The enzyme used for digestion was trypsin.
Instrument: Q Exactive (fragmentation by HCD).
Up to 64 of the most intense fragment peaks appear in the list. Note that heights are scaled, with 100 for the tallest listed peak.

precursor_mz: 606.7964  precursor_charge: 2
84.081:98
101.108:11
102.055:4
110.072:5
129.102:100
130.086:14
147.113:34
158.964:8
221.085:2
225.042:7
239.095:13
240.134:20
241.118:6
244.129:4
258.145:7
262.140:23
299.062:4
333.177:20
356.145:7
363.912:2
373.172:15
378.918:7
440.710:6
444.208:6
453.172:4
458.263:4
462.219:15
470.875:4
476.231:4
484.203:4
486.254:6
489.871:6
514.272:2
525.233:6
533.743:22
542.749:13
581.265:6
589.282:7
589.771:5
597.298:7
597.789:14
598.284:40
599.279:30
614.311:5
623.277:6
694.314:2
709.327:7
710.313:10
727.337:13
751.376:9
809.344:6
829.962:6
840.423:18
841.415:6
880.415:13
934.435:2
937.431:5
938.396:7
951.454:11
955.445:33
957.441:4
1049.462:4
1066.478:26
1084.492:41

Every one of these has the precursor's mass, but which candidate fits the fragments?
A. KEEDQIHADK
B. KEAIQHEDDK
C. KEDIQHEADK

Candidate C. The number of matched b and y ions is 13 for A, 10 for B and 21 for C.

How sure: 99%
Peak labels: [(147.113, "y1"), (262.140, "y2"), (333.177, "y3"), (462.219, "y4"), (599.279, "y5"), (727.337, "y6"), (840.423, "y7"), (955.445, "y8"), (1084.492, "y9"), (542.749, "y9(2+)"), (258.145, "b2"), (373.172, "b3"), (486.254, "b4"), (614.311, "b5"), (751.376, "b6"), (880.415, "b7"), (440.710, "b7(2+)"), (951.454, "b8"), (476.231, "b8(2+)"), (1066.478, "b9"), (533.743, "b9(2+)"), (129.102, "y1-H2O"), (130.086, "y1-NH3"), (244.129, "y2-H2O"), (444.208, "y4-H2O"), (581.265, "y5-H2O"), (709.327, "y6-H2O"), (710.313, "y6-NH3"), (937.431, "y8-H2O"), (240.134, "b2-H2O"), (241.118, "b2-NH3"), (356.145, "b3-NH3"), (934.435, "b8-NH3"), (1049.462, "b9-NH3"), (525.233, "b9-NH3(2+)"), (101.108, "a1"), (458.263, "a4"), (597.789, "precursor-H2O(2+)"), (598.284, "precursor-NH3(2+)"), (453.172, "internal HEAD"), (84.081, "imm(K-NH3)"), (102.055, "imm(E)"), (110.072, "imm(H)")]